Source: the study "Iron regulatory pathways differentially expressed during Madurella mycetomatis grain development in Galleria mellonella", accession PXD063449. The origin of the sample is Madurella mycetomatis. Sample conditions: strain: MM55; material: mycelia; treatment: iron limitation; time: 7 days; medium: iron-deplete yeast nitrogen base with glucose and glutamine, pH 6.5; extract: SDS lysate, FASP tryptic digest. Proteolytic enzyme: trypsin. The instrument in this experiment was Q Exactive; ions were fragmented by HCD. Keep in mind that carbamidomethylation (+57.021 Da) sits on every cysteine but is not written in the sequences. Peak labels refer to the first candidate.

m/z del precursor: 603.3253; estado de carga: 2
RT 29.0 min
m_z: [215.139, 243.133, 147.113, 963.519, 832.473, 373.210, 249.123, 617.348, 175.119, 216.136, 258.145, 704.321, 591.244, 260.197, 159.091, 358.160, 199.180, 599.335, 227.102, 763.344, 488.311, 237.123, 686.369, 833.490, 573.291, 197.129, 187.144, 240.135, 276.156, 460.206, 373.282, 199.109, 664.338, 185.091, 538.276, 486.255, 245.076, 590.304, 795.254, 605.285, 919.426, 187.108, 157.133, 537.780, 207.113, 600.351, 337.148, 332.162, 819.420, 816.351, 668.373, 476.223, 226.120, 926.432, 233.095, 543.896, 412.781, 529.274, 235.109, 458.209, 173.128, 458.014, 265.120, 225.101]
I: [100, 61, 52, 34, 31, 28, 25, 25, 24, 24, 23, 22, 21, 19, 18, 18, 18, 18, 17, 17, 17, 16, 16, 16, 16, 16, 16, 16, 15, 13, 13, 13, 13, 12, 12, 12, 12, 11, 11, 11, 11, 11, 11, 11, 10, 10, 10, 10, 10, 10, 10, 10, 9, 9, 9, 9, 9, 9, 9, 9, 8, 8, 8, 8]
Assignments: 147.11 y(1), 215.14 a(2), 243.13 b(2), 260.20 y(2), 358.16 internal-EDL, 373.28 y(3), 460.21 internal-SKED, 486.26 internal-KEDL, 488.31 y(4), 537.78 y(9)-18^2, 538.28 y(9)-17^2, 599.34 y(5)-18, 617.35 y(5), 816.35 b(7)-17, 832.47 y(7), 963.52 y(8)
Proposed peptides:
#1 LEMSKEDLLK (99%)
Mods: none
Calculated monoisotopic mass: 1204.6373 Da
Bonds covered: 7 of 9
Source protein: threonine--tRNA ligase (MMYC01_204001, A0A175W5S0)
Protein's organism: Madurella mycetomatis